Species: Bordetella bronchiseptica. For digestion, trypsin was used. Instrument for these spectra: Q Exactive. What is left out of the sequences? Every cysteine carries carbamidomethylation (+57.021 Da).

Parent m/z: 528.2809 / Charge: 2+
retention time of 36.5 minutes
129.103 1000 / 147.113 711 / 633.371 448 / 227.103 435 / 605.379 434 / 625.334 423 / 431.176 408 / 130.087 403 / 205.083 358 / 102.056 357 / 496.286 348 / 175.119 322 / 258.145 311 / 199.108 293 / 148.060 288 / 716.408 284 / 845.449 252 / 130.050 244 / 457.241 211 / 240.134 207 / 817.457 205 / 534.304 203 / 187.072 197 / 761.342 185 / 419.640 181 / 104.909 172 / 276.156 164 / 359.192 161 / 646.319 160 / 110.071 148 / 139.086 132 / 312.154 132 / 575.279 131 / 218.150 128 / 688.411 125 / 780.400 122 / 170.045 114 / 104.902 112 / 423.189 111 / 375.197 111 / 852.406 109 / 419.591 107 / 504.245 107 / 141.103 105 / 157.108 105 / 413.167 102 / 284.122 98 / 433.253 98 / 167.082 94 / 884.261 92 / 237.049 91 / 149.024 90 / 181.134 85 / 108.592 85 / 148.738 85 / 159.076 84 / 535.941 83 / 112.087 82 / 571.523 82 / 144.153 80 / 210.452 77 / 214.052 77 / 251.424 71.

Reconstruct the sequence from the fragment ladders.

Precursor record: m/z 528.2809 | charge 2+ | neutral mass 1054.547 Da.

For the y series, read from the C-terminus and start from water plus a proton (19.018):
y1 147.113: +128.095 = K
y2 276.156: +129.043 = E
y3 423.189: +147.033 = M(+15.99)
Subtract the last y ion from the whole peptide (MH+): 632.37 = an unassigned stretch

In the b series, reading runs from the N-terminus and begins at a proton (1.007):
b ion 433.253: +432.246 = an unassigned stretch
b ion 534.304: +101.051 = T
b ion 633.371: +99.067 = V
b ion 780.400: +147.029 = M(+15.99)
MH+ - H2O - last b ion: 257.14 = a gap, perhaps E + K, or R + T

That gives {432.246}TVM(ox)EK; these steps do not settle the rest.

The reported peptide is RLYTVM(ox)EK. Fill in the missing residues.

Gap 432.246 -> RLY (432.249)
Peptide mass: 1054.548 Da (calculated).

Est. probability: 0.99
Annotated peaks: imm(E) (102.056), imm(R-17) (112.087), y1-18 (129.103), y1-17 (130.087), y1 (147.113), y2-18 (258.145), y2 (276.156), y5^2+ (312.154), y3-64 (359.192), y3 (423.189), b3 (433.253), y4-18 (504.245), b4 (534.304), a5 (605.379), b5 (633.371), b6-64 (716.408), b6 (780.400), b7-64 (845.449)